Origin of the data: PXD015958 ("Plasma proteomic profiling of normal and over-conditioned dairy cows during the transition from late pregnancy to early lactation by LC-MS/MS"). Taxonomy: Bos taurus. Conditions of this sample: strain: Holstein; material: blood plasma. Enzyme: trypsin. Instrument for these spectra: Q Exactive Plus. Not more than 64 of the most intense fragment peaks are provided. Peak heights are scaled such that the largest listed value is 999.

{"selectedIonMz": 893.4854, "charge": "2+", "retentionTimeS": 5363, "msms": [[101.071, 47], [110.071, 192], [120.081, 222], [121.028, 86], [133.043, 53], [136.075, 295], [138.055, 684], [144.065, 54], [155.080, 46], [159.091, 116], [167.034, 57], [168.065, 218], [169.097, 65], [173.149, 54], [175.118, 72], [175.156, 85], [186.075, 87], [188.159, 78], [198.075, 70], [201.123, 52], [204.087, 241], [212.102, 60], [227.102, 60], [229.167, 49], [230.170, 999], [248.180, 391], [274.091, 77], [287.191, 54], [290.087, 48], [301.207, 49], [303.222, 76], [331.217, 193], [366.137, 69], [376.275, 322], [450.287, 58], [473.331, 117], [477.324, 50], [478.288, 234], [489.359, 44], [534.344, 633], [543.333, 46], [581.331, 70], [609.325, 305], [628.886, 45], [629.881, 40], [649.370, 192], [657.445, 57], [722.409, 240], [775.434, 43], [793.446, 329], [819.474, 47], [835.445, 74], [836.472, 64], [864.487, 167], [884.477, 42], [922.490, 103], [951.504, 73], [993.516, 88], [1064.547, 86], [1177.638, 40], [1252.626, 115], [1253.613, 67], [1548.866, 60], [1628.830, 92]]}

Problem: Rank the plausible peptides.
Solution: (tmt)-TFMLAASWN(deam)GTK(tmt) (prob. 0.99)

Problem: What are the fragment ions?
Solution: tag ion at 230.170, y3 at 534.344, b5 at 793.446, y1 at 376.275, b3 at 609.325, b4 at 722.409, b2 at 478.288, immonium F at 120.081, b1 at 331.217, y4 at 649.370, b6 at 864.487, immonium W at 159.091, b9 at 1252.626, y6 at 922.490, y7 at 993.516, y8 at 1064.547, a1 at 303.222, y5 at 835.445, b7 at 951.504, a3 at 581.331, a2 at 450.287, y2 at 477.324, b5-H2O at 775.434, parent-H2O²⁺ at 884.477, y9 at 1177.638

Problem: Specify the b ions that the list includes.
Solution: b1, b2, b3, b4, b5, b6, b7 and b9.

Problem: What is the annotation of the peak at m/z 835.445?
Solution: Peak m/z 835.445 -> y5: the last 5 residues (WNGTK), charge 1+.

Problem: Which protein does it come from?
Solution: Alpha-1-acid glycoprotein (ORM1, Q3SZR3), residues 128 to 139; it is shared, with other genes numbering 1.